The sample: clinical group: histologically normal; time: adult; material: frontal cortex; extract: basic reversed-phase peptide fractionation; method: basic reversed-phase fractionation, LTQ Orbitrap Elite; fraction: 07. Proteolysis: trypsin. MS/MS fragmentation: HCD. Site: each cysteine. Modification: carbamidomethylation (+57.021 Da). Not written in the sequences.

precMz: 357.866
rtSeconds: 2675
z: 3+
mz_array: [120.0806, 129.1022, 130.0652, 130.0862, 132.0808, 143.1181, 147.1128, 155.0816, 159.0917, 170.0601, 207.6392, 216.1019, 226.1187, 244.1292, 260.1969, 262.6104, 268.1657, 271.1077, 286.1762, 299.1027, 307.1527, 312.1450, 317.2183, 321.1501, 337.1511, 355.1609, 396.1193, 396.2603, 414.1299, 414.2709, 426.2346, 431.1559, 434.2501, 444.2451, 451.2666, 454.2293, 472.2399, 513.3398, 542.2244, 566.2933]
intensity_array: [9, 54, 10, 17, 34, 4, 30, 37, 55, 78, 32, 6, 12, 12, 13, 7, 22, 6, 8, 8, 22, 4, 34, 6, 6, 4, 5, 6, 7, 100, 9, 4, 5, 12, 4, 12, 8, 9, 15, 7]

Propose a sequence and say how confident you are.
WEDKVPGLK (confidence 99%)

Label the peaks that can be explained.
129.1022 y(1)-H2O | 130.0862 y(1)-NH3 | 147.1128 y(1) | 155.0816 internal PG | 159.0917 immonium W | 207.6392 y(4)²⁺ | 244.1292 internal DK | 260.1969 y(2) | 268.1657 internal PGL | 317.2183 y(3) | 321.1501 b(5)-NH3²⁺ | 396.2603 y(4)-H2O | 414.2709 y(4) | 431.1559 b(3) | 434.2501 y(8)-H2O²⁺ | 472.2399 internal EDKV | 513.3398 y(5) | 542.2244 b(4)-NH3

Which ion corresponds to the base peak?
It is y(4) at m/z 414.2709: the last 4 residues (PGLK), charge 1+.